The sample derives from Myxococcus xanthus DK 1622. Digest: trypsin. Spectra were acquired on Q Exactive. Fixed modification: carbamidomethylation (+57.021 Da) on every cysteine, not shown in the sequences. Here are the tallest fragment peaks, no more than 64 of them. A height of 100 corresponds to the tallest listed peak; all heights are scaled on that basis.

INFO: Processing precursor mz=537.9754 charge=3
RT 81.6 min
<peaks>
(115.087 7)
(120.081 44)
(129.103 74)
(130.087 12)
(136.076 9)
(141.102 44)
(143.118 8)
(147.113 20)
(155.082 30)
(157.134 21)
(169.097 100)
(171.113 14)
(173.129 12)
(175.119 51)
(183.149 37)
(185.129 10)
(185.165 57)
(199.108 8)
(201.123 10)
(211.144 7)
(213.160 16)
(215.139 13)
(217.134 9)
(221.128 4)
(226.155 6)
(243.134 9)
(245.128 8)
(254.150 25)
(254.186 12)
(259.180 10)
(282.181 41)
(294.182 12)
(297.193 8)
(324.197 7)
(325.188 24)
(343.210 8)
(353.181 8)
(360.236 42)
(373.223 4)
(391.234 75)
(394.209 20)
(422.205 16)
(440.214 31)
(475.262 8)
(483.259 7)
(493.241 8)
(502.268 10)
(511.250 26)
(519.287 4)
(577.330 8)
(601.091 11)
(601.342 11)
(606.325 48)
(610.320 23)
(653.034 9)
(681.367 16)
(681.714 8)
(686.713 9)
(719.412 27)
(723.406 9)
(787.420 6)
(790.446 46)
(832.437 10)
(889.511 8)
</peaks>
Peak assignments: 391.23 -> y3; 129.10 -> y1-H2O; 185.17 -> a2; 606.33 -> y5; 790.45 -> y7; 120.08 -> immonium F; 440.21 -> internal PGVAD; 719.41 -> y6; 511.25 -> internal PGVADA; 254.15 -> internal PGV; 325.19 -> internal PGVA; 147.11 -> y1; 213.16 -> b2; 294.18 -> y2; 130.09 -> y1-NH3; 502.27 -> y4-NH3; 723.41 -> b8; 889.51 -> y8; 519.29 -> y4; 373.22 -> y3-H2O
Proposed peptide: VLPGVADAVAISQPFK
Match probability: 99%
Also possible: none close
Modifications: none
Chemical formula: C75H122N18O21
Explained intensity: 44%
Cleavages seen: 9 of 15
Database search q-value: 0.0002
Organism: Myxococcus xanthus
Neutral mass: 1610.904 Da